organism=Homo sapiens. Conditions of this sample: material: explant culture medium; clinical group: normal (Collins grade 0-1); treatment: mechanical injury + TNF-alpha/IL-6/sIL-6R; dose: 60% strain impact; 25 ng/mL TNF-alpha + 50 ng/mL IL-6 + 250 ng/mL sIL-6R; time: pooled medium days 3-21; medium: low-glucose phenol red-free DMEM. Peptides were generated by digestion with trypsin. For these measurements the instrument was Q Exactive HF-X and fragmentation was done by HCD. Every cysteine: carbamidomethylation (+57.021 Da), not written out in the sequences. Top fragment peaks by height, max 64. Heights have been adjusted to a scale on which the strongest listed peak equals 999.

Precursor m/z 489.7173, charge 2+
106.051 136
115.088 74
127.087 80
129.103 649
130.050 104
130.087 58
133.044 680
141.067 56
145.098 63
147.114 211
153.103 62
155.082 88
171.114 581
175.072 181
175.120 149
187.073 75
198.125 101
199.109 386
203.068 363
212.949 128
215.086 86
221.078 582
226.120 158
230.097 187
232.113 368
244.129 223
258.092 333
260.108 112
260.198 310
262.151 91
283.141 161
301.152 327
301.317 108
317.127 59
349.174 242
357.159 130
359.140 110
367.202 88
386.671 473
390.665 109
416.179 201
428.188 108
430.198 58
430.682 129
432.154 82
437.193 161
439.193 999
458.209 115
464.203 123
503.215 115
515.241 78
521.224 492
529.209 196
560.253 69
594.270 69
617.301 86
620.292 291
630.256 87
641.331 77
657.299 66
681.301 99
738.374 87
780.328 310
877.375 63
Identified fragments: 106.05 = y1 +S; 221.08 = y2 +D; 349.17 = y3 +K; 464.20 = y4 +D; 521.22 = y5 +G; 620.29 = y6 +V; 780.33 = y7 +C; 390.67 = y7^2+; 877.38 = y8 +P; 439.19 = y8^2+; 199.11 = b2 +TP; 359.14 = b3 +C; 458.21 = b4 +V; 630.26 = b6 +GD; 437.19 = b8^2+ +KD; 203.07 = y2-H2O; 503.22 = y5-H2O; 430.68 = y8-NH3^2+; 428.19 = b8-H2O^2+; 171.11 = a2; 230.10 = internal PC-CO; 232.11 = internal CV-CO; 244.13 = internal DK; 258.09 = internal PC; 260.11 = internal CV; 301.15 = internal GDK; 357.16 = internal PCV; 416.18 = internal GDKD; 432.15 = internal CVGD; 529.21 = internal PCVGD; 133.04 = imm(C(cam))
Ranking:
- TPCVGDKDS (confident, 99%)
Molecular formula: C38H63N11O17S | Theoretical neutral mass: 977.4124 Da | Mass error: +7.8 ppm | Bond coverage: 8 of 8 | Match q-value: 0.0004 | Organism: Homo sapiens | Neutral mass: 977.420 Da | Termini: one end was not made by the enzyme | Order not fixed by the main ion series: none